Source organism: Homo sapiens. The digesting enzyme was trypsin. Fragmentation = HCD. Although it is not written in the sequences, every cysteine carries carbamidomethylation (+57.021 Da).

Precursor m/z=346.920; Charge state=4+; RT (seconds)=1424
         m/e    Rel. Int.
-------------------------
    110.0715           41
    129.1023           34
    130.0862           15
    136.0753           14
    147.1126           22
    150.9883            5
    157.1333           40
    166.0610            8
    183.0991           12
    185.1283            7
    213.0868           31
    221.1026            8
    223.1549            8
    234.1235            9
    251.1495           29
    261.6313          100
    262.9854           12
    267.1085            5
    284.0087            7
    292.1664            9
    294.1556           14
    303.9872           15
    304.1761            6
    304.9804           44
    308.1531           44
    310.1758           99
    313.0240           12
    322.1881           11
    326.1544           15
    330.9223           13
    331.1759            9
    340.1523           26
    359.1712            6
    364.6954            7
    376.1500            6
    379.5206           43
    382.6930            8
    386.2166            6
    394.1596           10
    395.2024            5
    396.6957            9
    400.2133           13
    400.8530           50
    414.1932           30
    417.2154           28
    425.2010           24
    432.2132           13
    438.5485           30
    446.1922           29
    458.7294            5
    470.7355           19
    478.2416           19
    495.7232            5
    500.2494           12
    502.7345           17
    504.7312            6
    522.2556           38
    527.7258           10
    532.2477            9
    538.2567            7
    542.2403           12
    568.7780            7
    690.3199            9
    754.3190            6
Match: ALHM[+15.9949]KEHPDYK
Conf.: very likely
Theoretical neutral mass: 1383.6605 Da
Share of listed intensity explained: 58%
Stretches of unproven order: K5-H7
Matched peaks: {"imm(H)": 110.0715, "y1-H2O": 129.1023, "y1-NH3": 130.0862, "imm(Y)": 136.0753, "y1": 147.1126, "a2": 157.1333, "b2": 185.1283, "int. PD": 213.0868, "int. LH-CO": 223.1549, "int. LH": 251.1495, "y4++": 261.6313, "int. EH": 267.1085, "y2-H2O": 292.1664, "b3-H2O": 304.1761, "y2": 310.1758, "b3": 322.1881, "prec-CH4SO++++": 330.9223, "prec-CH4SO++++ isotope": 331.1759, "b9+++": 359.1712, "int. PDY": 376.1500, "int. KEH": 395.2024, "y9+++": 400.8530, "y3": 425.2010, "b7++": 432.2132, "y10+++": 438.5485, "y7++": 458.7294, "y8-CH4SO++": 500.2494, "y4": 522.2556, "y8++": 532.2477, "b9++": 538.2567, "int. HM[+15.9949]KE": 542.2403}